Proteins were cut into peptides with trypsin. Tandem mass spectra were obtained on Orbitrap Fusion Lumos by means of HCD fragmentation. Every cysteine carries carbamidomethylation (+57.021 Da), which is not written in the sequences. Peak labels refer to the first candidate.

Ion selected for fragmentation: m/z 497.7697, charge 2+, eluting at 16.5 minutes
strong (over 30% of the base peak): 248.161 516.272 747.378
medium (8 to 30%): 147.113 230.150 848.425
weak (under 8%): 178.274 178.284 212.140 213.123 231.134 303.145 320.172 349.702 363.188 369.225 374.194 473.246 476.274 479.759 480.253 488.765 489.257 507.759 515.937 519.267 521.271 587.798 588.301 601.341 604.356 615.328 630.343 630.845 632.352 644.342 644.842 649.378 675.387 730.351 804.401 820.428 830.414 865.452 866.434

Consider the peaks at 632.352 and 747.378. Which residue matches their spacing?
The gap amounts to 115.026; the matching residue is aspartate (D) at residue mass 115.027.

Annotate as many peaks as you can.
y1 +K (147.113); y2 +T (248.161); y3 +D (363.188); y4 +L (476.274); b2 +YR (320.172); b4 +AQ (519.267); b5 +L (632.352); b6 +D (747.378); b6++ (374.194); b7 +T (848.425); y2-H2O (230.150); y2-NH3 (231.134); b2-NH3 (303.145); b5-NH3 (615.328); b6-NH3 (730.351); b7-H2O (830.414); a5 (604.356); a7 (820.428); p-H2O++ (488.765); p-NH3++ (489.257)

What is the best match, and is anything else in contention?
YRAQLDTK 0.99